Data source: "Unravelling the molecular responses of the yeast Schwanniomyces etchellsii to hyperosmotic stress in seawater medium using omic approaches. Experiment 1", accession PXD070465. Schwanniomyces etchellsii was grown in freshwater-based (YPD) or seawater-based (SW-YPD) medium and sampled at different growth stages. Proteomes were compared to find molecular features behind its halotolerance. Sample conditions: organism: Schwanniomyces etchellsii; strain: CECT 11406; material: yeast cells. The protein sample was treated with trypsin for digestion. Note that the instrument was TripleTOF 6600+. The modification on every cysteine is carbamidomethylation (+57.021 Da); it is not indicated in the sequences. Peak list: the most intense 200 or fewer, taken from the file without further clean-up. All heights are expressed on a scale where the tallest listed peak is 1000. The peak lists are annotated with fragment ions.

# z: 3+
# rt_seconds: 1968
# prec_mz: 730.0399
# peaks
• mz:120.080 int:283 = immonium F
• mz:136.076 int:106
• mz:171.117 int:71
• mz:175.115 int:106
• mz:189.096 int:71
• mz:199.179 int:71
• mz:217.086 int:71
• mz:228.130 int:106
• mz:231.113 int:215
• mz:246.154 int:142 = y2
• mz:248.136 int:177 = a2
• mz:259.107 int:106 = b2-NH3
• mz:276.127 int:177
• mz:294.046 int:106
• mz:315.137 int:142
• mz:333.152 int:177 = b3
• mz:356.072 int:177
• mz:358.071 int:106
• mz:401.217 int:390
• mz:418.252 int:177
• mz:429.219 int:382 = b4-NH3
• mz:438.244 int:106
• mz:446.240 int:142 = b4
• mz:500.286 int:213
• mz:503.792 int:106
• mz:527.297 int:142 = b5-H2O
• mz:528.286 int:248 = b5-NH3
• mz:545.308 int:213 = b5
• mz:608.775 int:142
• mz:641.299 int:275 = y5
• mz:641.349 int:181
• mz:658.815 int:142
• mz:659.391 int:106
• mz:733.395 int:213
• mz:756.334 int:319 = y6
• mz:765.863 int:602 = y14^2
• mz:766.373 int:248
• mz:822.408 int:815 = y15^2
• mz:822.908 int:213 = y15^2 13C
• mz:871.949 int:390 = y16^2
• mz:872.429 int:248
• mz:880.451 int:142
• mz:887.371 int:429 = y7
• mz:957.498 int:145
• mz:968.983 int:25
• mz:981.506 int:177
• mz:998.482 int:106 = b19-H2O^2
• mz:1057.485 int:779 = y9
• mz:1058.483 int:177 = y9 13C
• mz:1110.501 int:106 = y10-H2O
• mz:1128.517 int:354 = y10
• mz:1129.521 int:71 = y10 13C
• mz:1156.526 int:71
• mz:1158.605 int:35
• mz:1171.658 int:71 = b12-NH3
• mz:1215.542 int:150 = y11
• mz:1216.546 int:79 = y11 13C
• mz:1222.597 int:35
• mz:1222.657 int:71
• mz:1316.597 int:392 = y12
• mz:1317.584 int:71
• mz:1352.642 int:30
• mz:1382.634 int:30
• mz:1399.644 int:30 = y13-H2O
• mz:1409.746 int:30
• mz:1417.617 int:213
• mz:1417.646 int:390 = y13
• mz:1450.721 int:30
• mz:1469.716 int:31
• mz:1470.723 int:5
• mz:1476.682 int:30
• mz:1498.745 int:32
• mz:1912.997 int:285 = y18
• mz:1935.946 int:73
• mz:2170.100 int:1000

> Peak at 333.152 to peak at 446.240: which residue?
The spacing comes out at 113.088. That corresponds to leucine or isoleucine (L/I), residue mass 113.084.

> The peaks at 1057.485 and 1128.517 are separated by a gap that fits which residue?
The spacing comes out at 71.032. That corresponds to alanine (A), residue mass 71.037.

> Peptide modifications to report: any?
No, there is none to report.

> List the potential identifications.
QFGLVILTTSAGIMDHEEAR
Confidence in the match: 99%

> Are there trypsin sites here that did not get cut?
Zero missed sites.